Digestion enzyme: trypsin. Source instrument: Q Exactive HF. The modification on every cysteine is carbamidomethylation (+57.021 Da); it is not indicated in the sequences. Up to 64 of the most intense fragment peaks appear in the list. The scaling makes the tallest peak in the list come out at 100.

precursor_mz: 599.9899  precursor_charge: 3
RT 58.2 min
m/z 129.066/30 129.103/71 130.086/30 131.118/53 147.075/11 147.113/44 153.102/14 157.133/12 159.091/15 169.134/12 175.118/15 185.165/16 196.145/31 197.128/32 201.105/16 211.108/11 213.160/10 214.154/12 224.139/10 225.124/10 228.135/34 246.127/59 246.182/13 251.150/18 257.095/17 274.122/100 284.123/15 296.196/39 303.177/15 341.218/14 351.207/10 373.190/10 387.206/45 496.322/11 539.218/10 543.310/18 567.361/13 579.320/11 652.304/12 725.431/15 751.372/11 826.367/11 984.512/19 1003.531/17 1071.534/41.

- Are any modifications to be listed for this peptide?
  Negative.

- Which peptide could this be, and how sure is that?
  LCLVQLSSGDGTAHLVK
Confidence: 0.99

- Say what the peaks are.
  129.103,y1-H2O
130.086,y1-NH3
147.113,y1
246.127,a2
246.182,y2
274.122,b2
341.218,LVQ internal
373.190,CLV internal
387.206,b3
496.322,y4
567.361,y5
725.431,y7
984.512,y10
1071.534,y11

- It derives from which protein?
  Ribonuclease D (SAMN04488557_0278, A0A1I7MUC3, Hyphomicrobium facile), residues 39 to 55.